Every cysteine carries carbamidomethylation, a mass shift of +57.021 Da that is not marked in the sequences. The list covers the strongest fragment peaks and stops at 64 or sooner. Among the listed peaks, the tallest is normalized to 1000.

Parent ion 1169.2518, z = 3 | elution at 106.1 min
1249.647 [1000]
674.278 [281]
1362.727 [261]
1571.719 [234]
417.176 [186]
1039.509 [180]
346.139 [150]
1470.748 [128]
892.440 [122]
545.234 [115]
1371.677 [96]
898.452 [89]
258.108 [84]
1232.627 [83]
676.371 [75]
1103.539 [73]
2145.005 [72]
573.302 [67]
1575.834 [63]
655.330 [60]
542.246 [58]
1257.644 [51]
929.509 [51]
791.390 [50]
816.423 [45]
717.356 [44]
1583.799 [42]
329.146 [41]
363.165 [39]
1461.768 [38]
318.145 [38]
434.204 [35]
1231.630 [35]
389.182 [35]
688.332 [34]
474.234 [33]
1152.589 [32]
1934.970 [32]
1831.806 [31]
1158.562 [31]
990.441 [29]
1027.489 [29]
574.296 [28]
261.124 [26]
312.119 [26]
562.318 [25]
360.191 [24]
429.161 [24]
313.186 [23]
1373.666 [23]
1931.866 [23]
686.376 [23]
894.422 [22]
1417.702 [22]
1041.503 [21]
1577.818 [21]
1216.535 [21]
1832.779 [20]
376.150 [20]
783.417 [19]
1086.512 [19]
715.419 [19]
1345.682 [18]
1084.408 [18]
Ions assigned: int QE 258.108, int PY 261.124, int VNV 313.186, a3 318.145, int AQE 329.146, b3 346.139, int PYV 360.191, int YAQ 363.165, int DPY 376.150, a4 389.182, b4 417.176, int EPDS 429.161, int AYAQ 434.204, int PYVN 474.234, int PDSEL 542.246, b5 545.234, y5 562.318, int PYVNV 573.302, int PDSELL 655.330, b6 674.278, int PLFTDN 688.332, y7 791.390, y8 892.440, y9 1039.509, b10-H2O 1084.408, y10 1152.589, y11-H2O 1231.630, y11-NH3 1232.627, y11 1249.647, y12-NH3 1345.682, y12 1362.727, b14 1571.719, y14 1575.834
Match: [-17.0265]-QAYAQEPDSELLKDPYVNVLPLFTDNTSNIK
Probability: 99%
Mods: cyclisation to pyroglutamate on the N-terminus
Formula: C158H241N37O53
Backbone bonds with an ion: 13 of 30
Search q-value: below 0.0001
Protein match: Ankyrin repeat protein (SMACR_04900, A0A8S8ZRJ0)
Species: Sordaria macrospora

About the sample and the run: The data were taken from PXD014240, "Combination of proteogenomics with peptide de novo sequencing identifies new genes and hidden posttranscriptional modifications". Sample source (organism): Sordaria macrospora. The proteins were cleaved with trypsin.